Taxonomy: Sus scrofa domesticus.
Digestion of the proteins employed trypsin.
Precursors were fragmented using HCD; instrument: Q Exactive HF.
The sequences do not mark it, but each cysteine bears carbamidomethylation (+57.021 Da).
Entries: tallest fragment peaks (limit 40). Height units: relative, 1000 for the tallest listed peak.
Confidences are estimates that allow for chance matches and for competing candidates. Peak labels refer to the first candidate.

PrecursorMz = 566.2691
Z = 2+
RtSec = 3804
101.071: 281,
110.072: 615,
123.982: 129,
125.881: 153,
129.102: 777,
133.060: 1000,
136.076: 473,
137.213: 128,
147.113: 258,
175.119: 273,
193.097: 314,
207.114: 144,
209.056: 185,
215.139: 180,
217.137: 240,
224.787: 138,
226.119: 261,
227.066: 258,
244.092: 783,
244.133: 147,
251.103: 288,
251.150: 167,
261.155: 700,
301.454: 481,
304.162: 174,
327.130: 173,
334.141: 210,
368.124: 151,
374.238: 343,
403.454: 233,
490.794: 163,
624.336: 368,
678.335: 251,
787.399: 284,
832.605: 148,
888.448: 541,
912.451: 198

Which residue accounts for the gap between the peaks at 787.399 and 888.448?
The two peaks differ by 101.049; this matches threonine (T), residue mass 101.048.

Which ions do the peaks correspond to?
m/z 244.092: b2
m/z 129.102: y1-H2O
m/z 261.155: y2
m/z 888.448: y7
m/z 136.076: immonium Y
m/z 624.336: y5
m/z 374.238: y3
m/z 787.399: y6
m/z 101.071: immonium Q
m/z 227.066: b2-NH3
m/z 147.113: y1
m/z 304.162: y5-NH3²⁺
m/z 327.130: b3-H2O

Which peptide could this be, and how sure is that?
DQTYSYLNK 99%

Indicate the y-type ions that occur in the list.
y1, y2, y3, y5, y6 and y7.